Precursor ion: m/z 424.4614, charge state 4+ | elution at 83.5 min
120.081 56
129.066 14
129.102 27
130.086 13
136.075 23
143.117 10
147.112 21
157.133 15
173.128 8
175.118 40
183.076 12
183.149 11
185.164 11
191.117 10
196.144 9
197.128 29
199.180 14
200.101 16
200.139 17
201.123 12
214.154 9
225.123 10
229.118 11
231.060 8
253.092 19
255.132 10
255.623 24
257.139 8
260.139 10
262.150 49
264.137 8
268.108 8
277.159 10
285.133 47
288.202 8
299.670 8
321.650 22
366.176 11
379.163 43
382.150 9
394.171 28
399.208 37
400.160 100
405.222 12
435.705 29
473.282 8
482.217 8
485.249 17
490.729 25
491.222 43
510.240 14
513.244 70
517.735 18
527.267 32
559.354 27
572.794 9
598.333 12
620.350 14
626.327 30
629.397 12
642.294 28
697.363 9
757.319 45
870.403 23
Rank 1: FHDLLAQLDDQHSR
Chance of being right: 99%
Modifications: none; Calculated monoisotopic mass: 1693.8172 Da; Share of listed intensity explained: 67%; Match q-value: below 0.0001
Ion assignments: 120.081 [Imm-F], 175.118 [y1], 200.101 [AQ internal], 201.123 [DL-28 internal], 229.118 [DL internal], 231.060 [DD internal], 253.092 [HD internal], 255.132 [y4-18^2], 255.623 [y4-17^2], 257.139 [a2], 262.150 [y2], 264.137 [y4^2], 285.133 [b2], 321.650 [y5^2], 366.176 [HDL internal], 379.163 [y6^2], 382.150 [b3-18], 399.208 [y3], 400.160 [b3], 435.705 [y7^2], 485.249 [a4], 490.729 [y8-18^2], 491.222 [y8-17^2], 510.240 [y4-17], 513.244 [b4], 527.267 [y4], 598.333 [a5], 626.327 [b5], 642.294 [y5], 697.363 [b6], 757.319 [y6], 870.403 [y7]

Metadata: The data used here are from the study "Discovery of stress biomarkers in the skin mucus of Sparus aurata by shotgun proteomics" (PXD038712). Organism(s): Sparus aurata. The sample: material: skin mucus; treatment: hypoxia. Digestion was done with trypsin. The mass spectrometer used for acquisition was Q Exactive.